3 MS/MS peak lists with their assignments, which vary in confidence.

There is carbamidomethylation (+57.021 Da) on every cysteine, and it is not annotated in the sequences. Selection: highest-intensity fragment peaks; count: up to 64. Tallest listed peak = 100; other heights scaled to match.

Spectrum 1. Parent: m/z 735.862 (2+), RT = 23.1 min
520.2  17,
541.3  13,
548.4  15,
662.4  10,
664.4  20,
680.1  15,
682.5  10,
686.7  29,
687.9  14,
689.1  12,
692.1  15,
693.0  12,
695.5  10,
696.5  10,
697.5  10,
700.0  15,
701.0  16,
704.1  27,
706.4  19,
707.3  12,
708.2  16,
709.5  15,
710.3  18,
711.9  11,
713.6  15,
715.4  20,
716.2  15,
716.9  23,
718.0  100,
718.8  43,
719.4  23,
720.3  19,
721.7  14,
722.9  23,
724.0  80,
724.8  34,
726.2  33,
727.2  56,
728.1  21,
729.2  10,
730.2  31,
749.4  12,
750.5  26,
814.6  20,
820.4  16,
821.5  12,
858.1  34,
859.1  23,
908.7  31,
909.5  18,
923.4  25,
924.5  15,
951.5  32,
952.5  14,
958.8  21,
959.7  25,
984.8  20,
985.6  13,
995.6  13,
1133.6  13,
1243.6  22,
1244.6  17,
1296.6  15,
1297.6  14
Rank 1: ARYEMASNPLYR [0.99]
Molecular formula: C64H99N19O19S
Explained intensity: 21%
Ions assigned: 520.2 (b4) | 548.4 (y4) | 662.4 (y5) | 727.2 (precursor-18^2+) | 749.4 (y6) | 820.4 (y7) | 923.4 (b8) | 924.5 (b8 iso1) | 951.5 (y8) | 952.5 (y8 iso1) | 1133.6 (b10) | 1243.6 (y10) | 1244.6 (y10 iso1) | 1296.6 (b11) | 1297.6 (b11 iso1)

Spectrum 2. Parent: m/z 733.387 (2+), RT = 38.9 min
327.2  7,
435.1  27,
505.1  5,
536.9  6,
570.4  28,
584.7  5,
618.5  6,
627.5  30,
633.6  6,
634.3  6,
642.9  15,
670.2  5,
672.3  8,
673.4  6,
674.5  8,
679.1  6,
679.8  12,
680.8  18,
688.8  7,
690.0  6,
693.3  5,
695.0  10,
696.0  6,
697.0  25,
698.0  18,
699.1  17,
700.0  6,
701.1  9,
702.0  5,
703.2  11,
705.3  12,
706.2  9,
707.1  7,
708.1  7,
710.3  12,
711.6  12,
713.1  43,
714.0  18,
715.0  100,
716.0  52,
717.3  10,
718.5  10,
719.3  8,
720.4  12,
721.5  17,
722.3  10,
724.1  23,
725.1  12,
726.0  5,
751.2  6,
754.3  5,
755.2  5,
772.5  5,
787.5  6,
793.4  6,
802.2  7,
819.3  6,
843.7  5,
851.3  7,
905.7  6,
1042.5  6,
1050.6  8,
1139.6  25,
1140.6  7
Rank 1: VLNPPGGKSSISFY [0.75]; or VLNPPGGKSSLSFY [0.15]
Ions assigned under the best match: 327.2 (b3) | 570.4 (y11^2+) | 627.5 (y12^2+) | 642.9 (b13^2+) | 703.2 (y6) | 1042.5 (y10) | 1050.6 (b11) | 1139.6 (y11) | 1140.6 (y11 iso1)

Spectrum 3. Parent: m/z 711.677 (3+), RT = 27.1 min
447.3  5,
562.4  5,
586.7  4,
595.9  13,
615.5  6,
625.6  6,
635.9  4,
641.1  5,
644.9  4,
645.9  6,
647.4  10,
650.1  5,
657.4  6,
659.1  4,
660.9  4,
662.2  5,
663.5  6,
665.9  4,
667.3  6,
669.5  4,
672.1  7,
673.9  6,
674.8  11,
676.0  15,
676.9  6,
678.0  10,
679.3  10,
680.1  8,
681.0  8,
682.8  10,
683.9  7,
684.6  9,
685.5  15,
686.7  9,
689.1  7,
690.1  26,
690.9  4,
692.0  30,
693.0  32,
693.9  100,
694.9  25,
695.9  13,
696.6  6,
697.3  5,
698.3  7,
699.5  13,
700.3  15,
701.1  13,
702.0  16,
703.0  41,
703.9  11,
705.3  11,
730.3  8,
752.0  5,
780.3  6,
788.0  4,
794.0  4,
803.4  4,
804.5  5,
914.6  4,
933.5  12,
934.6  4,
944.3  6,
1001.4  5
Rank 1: no reliable match

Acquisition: Organisms in this study: Homo sapiens and Mus musculus. Sample details: treatment: ITGAV immunoprecipitation; extract: anti-ITGAV pull-down with streptavidin magnetic beads. Digestion was done with trypsin. Note that the data were acquired on Orbitrap Fusion Lumos with CID fragmentation. Fragment m/z values are accurate only to about 0.5.